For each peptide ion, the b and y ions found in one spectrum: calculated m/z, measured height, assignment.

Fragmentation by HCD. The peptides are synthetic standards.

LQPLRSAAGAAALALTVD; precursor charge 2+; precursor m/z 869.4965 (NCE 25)
<pre>
[646.378]=1000 b14(2+)
[610.859]=750 b13(2+)
[554.317]=610 b12(2+)
[753.444]=380 b16(2+)
[242.150]=230 b2
[702.920]=220 b15(2+)
[1220.711]=200 b13
[1291.748]=180 b14
[518.799]=150 b11(2+)
[1107.627]=150 b12
[334.161]=120 y3
[1036.590]=110 b11
[1404.832]=110 b15
[447.245]=100 y4
[748.925]=100 y16(2+)
[233.113]=90 y2
[965.553]=90 b10
[1496.843]=90 y16
[837.494]=80 b8
[518.282]=70 y5
[766.457]=50 b7
[452.287]=30 b4
[608.388]=30 b5
[631.366]=30 y6
[702.403]=30 y7
[339.203]=20 b3
[802.978]=20 b17(2+)
[894.516]=20 b9
[1505.880]=20 b16
[695.420]=10 b6
[773.440]=10 y8
[1286.706]=10 y14
</pre>

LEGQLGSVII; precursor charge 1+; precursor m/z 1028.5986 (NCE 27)
<pre>
[784.420]=1000 b8
[897.504]=625 b9
[541.298]=525 b5
[428.214]=488 b4
[685.352]=413 b7
[598.320]=262 b6
[601.392]=262 y6
[786.472]=250 y8
[243.134]=150 b2
</pre>

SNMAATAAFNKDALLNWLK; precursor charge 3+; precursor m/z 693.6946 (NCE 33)
<pre>
[202.082]=1000 b2
[838.462]=430 y15(2+)
[873.981]=410 y16(2+)
[802.943]=290 y14(2+)
[939.501]=220 y17(2+)
[333.123]=210 b3
[972.551]=200 y8
[560.319]=160 y4
[752.420]=160 y13(2+)
[260.197]=150 y2
[147.113]=130 y1
[673.403]=130 y5
[716.901]=130 y12(2+)
[1214.689]=130 y10
[857.524]=120 y7
[446.276]=100 y3
[681.382]=90 y11(2+)
[786.487]=90 y6
[1100.646]=90 y9
[1361.758]=90 y11
[1432.795]=60 y12
[404.160]=40 b4
[607.848]=40 y10(2+)
[550.827]=20 y9(2+)
[760.382]=10 b15(2+)
[1503.832]=10 y13
</pre>